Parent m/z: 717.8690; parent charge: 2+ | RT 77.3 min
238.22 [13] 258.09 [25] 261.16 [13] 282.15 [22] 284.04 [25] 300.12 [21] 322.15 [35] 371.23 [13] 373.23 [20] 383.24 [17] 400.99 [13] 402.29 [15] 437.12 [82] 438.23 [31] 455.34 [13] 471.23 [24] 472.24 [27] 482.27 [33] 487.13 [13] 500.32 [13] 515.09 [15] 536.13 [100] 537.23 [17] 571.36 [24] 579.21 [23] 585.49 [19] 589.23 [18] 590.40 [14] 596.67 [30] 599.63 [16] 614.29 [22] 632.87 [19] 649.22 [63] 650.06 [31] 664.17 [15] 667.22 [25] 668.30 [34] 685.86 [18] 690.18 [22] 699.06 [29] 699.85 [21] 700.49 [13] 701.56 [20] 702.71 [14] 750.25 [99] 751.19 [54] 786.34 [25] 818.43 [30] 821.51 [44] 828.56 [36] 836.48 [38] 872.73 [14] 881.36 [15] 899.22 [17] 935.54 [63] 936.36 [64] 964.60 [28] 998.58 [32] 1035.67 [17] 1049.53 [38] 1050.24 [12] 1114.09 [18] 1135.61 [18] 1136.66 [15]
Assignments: 322.15: y2, 437.12: y3, 536.13: y4, 649.22: y5, 750.25: y6, 821.51: y7, 935.54: y8, 1135.61: y10, 632.87: y11^2+, 300.12: b3, 500.32: b5, 614.29: b6, 786.34: b8, 998.58: b10, 282.15: b3-H2O, 482.27: b5-H2O, 667.22: b7-H2O, 881.36: b9-H2O, 472.24: a5, 668.30: y12^2+ or b7-NH3, 438.23: y3 iso1, 537.23: y4 iso1, 650.06: y5 iso1, 751.19: y6 iso1, 1136.66: y10 iso1
Top candidate: VAESLNATLVDM(+15.99)R (prob. 99%)
Modifications: oxidation on M12
Monoisotopic mass: 1433.7184 Da
Matched intensity: 53%
Backbone bonds with an ion: 9 of 12
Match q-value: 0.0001
Source protein: 1-deoxy-D-xylulose-5-phosphate synthase (dxs, Q8XE76)
Organism: Escherichia coli
Observed mass: 1433.723 Da

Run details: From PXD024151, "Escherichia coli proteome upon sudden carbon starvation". Sample source (organism): Escherichia coli. Sample details: material: cells. The digest was prepared with trypsin. Recorded with CID fragmentation (instrument: LTQ Orbitrap Elite). Fragments were measured at unit resolution, so match them within 0.5 m/z.